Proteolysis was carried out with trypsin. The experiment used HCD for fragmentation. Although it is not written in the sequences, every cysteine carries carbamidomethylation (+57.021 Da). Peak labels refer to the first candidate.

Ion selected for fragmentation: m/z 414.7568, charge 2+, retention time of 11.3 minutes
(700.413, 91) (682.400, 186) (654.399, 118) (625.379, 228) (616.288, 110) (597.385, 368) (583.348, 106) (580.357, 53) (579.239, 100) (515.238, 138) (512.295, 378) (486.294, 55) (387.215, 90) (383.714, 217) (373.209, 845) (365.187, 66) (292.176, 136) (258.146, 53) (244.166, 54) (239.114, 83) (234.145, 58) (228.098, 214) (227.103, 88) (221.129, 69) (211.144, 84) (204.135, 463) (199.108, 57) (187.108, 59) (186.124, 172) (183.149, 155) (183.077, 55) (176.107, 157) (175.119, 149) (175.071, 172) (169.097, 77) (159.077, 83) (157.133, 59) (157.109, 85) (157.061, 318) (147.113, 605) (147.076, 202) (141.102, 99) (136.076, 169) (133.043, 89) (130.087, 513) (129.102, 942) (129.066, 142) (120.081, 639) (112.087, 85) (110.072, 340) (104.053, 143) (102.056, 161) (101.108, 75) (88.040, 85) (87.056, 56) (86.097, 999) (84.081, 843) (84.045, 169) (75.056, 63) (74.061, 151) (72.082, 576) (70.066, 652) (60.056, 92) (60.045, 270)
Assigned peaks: 147.113 (y1), 204.135 (y2), 244.166 (y5²⁺), 512.295 (b5), 625.379 (b6), 682.400 (b7), 129.102 (y1-H2O), 130.087 (y1-NH3), 186.124 (y2-H2O), 187.108 (y2-NH3), 597.385 (a6), 84.045 (imm Q-NH3), 84.081 (imm K-NH3), 86.097 (imm L/I), 101.108 (imm K), 112.087 (imm R-NH3)
Suggested sequence: RQGLGLGK, very strong, 98%
Modified residues: none
Molecular formula: C35H65N13O10
Theoretical neutral mass: 827.4977 Da
Bonds covered: 4 of 7
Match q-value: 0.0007
Residues whose order the peaks leave open: R1-G3, L4-G5